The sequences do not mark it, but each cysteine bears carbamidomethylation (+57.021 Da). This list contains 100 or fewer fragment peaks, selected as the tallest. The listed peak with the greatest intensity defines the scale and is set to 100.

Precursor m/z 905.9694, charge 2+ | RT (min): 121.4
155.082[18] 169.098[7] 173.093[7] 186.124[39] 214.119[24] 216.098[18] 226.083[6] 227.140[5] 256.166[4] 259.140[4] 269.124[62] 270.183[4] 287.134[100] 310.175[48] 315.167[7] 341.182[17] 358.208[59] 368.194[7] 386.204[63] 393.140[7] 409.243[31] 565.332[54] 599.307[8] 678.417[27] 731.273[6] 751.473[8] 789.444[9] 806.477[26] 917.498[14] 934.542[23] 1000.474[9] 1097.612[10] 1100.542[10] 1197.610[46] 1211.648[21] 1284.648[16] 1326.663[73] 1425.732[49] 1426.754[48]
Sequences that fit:
* ATNVVDNYQQLGVVYK (0.99)
PTMs: none | Molecular formula: C81H127N21O26 | Calculated monoisotopic mass: 1809.9261 Da | Mass error: -1.0 ppm | Cleavages seen: 12 of 15 | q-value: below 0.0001 | Precursor neutral mass: 1809.924 Da
Fragment assignments: 155.082 -> b2-H2O+, 173.093 -> b2+, 186.124 -> internal-NV-CO, 214.119 -> internal-NV, 216.098 -> internal-TN, 256.166 -> internal-GVV, 259.140 -> a3+, 269.124 -> b3-H2O+, 270.183 -> internal-LGV, 287.134 -> b3+, 310.175 -> y2+, 315.167 -> internal-TNV, 358.208 -> a4+, 368.194 -> b4-H2O+, 386.204 -> b4+, 393.140 -> internal-DNY, 409.243 -> y3+, 565.332 -> y5+, 678.417 -> y6+, 789.444 -> y7-NH3+, 806.477 -> y7+, 917.498 -> y8-NH3+, 934.542 -> y8+, 1097.612 -> y9+, 1211.648 -> y10+, 1326.663 -> y11+, 1425.732 -> y12+

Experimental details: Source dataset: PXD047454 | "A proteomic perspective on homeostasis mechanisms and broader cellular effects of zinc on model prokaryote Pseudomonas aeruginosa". Sample: Pseudomonas aeruginosa PAO1. Conditions of this sample: material: cells; medium: M9 minimal medium; time: 16 h (mid-log phase). Digestion protease: trypsin. The measurements were made on Q Exactive.